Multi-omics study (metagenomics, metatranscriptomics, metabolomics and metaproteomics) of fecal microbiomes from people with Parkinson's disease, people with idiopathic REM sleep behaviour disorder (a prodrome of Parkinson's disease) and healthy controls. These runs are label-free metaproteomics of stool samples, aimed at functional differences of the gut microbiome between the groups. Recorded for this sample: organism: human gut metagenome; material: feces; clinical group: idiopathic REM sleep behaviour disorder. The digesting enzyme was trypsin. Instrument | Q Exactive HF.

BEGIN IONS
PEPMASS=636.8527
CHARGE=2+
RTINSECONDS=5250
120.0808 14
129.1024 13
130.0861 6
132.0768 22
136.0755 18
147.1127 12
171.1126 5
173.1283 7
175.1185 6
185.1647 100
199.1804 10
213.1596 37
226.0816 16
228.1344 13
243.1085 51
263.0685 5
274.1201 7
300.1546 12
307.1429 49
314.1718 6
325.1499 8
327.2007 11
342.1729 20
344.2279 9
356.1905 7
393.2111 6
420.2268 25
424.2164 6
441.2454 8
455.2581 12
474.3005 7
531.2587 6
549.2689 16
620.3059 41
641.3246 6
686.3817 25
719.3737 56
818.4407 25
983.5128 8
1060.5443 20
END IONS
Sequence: VINQVVAELC(cam)K (secure, 99%)
Modifications: carbamidomethylation on C10
Molecular formula: C55H97N15O17S
Calculated monoisotopic mass: 1271.6908 Da
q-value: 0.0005
Annotation:
185.1647	a2
719.3737	y6
243.1085	internal NQ
307.1429	y2
620.3059	y5
213.1596	b2
420.2268	y3
818.4407	y7
1060.5443	y9
549.2689	y4
129.1024	y1-H2O
228.1344	internal IN
147.1127	y1
455.2581	b4
300.1546	internal VAE
327.2007	b3
441.2454	internal NQVV
356.1905	internal INQ
274.1201	internal LC(cam)
531.2587	y4-H2O
130.0861	y1-NH3
314.1718	internal AEL
171.1126	internal VA